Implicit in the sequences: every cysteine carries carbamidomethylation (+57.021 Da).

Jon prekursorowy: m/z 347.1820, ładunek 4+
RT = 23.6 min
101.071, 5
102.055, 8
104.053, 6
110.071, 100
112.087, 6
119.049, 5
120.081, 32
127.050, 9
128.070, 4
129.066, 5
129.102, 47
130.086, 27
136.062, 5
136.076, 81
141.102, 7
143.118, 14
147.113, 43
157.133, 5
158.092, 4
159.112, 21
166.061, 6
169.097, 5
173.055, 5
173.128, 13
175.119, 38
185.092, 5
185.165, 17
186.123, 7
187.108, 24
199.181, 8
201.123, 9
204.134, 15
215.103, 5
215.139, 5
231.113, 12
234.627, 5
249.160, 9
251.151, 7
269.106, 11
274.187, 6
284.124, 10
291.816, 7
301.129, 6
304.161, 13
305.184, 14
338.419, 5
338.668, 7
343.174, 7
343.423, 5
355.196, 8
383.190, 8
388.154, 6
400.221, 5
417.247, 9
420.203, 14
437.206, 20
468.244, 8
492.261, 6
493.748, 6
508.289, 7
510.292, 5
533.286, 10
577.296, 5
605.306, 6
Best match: KGDVLHMHYTGK - secure, 99%
Modifications: none
Molecular formula: C61H96N18O17S
Calculated monoisotopic mass: 1384.6922 Da
Species: Mus musculus
Identified fragments:
110.071 immonium H
136.076 immonium Y
129.102 y(1)-18
147.113 y(1)
130.086 y(1)-17
187.108 y(2)-17
437.206 y(7)^2
204.134 y(2)
305.184 y(3)
269.106 internal-HM
284.124 b(3)-17
383.190 b(4)-17
468.244 y(4)
186.123 b(2)
251.151 internal-LH
493.748 y(8)^2
605.306 y(5)
104.053 immonium M
301.129 internal-HY
169.097 b(2)-17
234.627 y(4)^2
400.221 b(4)
215.103 internal-DV
173.055 internal-GD

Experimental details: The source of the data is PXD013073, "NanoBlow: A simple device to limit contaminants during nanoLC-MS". This one is from Mus musculus. Experimental condition: material: brain tryptic digest; dose: 100 ng peptide injected. Protein cleavage by trypsin. Instrument and fragmentation method: Q Exactive, HCD.